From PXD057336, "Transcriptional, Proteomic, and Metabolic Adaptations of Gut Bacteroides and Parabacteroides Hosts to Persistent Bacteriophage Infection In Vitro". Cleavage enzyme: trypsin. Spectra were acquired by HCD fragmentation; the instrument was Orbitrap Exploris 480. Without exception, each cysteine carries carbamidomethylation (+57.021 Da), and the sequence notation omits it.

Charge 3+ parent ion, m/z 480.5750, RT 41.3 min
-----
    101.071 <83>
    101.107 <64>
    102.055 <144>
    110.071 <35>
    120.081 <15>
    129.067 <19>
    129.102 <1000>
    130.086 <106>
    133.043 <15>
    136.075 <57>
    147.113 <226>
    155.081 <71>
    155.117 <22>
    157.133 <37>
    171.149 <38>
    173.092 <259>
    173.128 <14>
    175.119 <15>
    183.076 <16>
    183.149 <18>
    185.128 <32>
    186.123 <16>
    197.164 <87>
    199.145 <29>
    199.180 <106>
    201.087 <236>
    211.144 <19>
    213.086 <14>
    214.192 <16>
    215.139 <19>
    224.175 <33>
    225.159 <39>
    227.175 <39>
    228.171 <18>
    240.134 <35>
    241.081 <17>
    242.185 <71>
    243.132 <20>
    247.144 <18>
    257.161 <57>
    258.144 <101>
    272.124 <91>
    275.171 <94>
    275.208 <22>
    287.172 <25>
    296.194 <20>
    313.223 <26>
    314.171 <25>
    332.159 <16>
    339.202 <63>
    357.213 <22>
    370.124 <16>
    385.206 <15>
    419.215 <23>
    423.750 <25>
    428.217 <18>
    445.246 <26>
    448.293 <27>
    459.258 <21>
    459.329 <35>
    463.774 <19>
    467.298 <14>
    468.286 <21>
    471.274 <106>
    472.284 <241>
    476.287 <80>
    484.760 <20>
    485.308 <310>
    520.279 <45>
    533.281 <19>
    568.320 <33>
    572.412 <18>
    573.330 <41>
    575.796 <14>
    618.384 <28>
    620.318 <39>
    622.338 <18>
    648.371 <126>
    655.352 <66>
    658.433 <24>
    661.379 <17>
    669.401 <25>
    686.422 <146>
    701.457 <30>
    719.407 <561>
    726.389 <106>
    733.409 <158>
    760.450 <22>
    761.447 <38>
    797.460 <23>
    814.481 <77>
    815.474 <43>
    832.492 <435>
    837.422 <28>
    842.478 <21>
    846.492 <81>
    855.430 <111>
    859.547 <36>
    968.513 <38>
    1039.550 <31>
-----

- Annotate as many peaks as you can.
  y1 (147.113) | y5 (568.320) | y6 (655.352) | y7 (726.389) | y8 (855.430) | y8^2 (428.217) | y9 (968.513) | y9^2 (484.760) | y10 (1039.550) | y10^2 (520.279) | y12^2 (620.318) | b2 (201.087) | b3 (272.124) | y1-H2O (129.102) | y1-NH3 (130.086) | y3-NH3 (357.213) | y8-H2O (837.422) | y8-H2O^2 (419.215) | y11-H2O^2 (575.796) | b2-H2O (183.076) | a2 (173.092) | internal EAL (314.171) | internal AEAL (385.206) | K immonium (101.107) | E immonium (102.055) | H immonium (110.071)

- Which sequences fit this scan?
  AEAEALEASGHNLK
Confidence: 0.99
Next best: none
Likely interfering peptide: KLAYPIQK (2+), giving b2 (242.185) | y2 (275.171) | b3 (313.223) | b4 (476.287) | y4 (485.308) | y5 (648.371) | b6 (686.422) | y6 (719.407) | b7 (814.481) | y7 (832.492)